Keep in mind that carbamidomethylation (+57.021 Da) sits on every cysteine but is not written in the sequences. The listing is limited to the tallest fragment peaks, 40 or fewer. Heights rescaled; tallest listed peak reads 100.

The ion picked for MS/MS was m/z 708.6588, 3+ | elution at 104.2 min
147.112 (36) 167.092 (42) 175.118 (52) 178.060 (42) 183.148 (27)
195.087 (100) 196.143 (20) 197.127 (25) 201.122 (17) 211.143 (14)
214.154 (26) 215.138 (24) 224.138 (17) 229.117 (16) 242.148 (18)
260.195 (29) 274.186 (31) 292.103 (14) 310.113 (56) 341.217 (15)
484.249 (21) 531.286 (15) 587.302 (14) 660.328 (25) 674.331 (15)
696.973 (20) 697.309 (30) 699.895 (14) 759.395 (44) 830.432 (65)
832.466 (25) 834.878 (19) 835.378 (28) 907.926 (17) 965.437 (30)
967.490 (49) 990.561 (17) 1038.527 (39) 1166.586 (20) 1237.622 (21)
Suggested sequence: GHDLDSMMAQAHAVEQEVR, 99%
Modified residues: none; Elemental formula: C86H138N28O31S2; Theoretical neutral mass: 2122.9524 Da; Share of listed intensity explained: 59%; Protein match: Si:ch211-243g18.2 (si:ch211-243g18.2, A0A671XZM5); Location: 114-132; Measured neutral mass: 2122.955 Da
Annotation: 195.087 = b2 | 830.432 = y7 | 310.113 = b3 | 175.118 = y1 | 967.490 = y8 | 759.395 = y6 | 167.092 = a2 | 1038.527 = y9 | 274.186 = y2 | 965.437 = y17 2+ | 660.328 = y5 | 1237.622 = y11 | 484.249 = y8 2+ | 1166.586 = y10 | 907.926 = y16 2+ | 201.122 = int. DL-CO | 229.117 = int. DL | 531.286 = y4 | 292.103 = b3-H2O

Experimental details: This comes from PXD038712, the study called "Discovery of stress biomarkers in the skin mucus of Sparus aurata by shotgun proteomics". Source organism: Sparus aurata. The proteins were cleaved with trypsin. Source instrument: Q Exactive.